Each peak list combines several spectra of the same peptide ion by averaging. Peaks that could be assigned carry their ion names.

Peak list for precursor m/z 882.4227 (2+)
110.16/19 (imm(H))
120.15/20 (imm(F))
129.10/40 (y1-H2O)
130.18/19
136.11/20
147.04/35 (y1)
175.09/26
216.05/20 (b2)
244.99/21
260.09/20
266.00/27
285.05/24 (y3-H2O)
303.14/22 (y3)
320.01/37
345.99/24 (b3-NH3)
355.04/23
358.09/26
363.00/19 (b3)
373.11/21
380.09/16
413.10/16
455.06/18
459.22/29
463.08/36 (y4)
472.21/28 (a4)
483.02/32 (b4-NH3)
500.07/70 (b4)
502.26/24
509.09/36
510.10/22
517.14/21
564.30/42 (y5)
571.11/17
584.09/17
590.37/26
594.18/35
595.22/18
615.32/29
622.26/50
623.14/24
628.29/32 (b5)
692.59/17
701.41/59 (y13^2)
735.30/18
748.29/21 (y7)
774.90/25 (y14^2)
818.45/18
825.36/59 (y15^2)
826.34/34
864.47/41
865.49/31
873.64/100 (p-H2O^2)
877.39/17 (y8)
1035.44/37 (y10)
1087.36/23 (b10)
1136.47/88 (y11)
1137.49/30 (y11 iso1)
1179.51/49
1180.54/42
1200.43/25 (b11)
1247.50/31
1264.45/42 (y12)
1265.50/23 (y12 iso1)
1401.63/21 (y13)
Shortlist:
* NTFHQTGTEALTC[Carbamidomethyl]GVK	0.99
Mods: carbamidomethylation on C13
Share of listed intensity explained: 53%
Cleavages seen: 13 of 15

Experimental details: Sample from Zea mays. The fragmentation method was HCD. Fragment m/z values are accurate only to about 0.5.